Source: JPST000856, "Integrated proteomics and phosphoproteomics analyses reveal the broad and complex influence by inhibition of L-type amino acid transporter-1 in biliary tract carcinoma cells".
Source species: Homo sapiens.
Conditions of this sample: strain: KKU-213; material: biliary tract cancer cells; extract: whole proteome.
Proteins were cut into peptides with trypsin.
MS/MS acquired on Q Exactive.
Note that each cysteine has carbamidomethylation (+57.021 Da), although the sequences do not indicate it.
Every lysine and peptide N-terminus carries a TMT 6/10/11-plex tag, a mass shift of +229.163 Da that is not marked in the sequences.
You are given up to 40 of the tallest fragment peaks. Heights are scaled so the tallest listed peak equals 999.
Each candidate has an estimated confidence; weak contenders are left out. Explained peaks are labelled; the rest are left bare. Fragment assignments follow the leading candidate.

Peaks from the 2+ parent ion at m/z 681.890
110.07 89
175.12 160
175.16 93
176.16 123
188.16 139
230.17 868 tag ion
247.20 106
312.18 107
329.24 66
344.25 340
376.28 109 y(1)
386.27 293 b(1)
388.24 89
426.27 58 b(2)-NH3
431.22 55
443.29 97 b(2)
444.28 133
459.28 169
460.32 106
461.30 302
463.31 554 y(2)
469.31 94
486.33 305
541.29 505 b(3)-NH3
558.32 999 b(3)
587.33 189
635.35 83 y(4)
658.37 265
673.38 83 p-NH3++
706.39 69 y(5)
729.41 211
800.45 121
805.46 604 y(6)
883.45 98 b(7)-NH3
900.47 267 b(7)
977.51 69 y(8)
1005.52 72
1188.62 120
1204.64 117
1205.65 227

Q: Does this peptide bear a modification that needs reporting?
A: Yes, as follows: deamidation on N3.

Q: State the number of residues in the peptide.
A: 9 residues in total.

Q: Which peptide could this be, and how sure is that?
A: RGN[Deamidated]VAGDSK (confidence 99%)